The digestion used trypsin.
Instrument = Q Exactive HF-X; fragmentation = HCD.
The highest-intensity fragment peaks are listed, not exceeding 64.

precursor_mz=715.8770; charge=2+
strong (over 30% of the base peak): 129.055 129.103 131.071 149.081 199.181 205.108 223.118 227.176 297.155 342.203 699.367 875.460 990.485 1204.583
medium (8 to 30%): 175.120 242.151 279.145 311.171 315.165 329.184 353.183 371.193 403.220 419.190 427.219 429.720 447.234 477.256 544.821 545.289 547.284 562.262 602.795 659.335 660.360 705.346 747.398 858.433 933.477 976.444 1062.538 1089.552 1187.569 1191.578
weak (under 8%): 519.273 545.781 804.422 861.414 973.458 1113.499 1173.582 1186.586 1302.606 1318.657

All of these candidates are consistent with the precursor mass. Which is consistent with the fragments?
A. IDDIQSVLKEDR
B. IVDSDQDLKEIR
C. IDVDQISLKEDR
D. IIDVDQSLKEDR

Best fit: D

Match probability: 0.99
Peaks accounted for:
- 175.12: y1 +R
- 419.19: y3 +ED
- 547.28: y4 +K
- 660.36: y5 +L
- 747.40: y6 +S
- 875.46: y7 +Q
- 990.49: y8 +D
- 1089.55: y9 +V
- 545.29: y9++
- 1204.58: y10 +D
- 602.80: y10++
- 659.34: y11++ +I
- 227.18: b2 +II
- 342.20: b3 +D
- 858.43: y7-NH3
- 429.72: y7-NH3++
- 973.46: y8-NH3
- 1186.59: y10-H2O
- 1187.57: y10-NH3
- 199.18: a2
- 311.17: int QSL-H2O
- 329.18: int QSL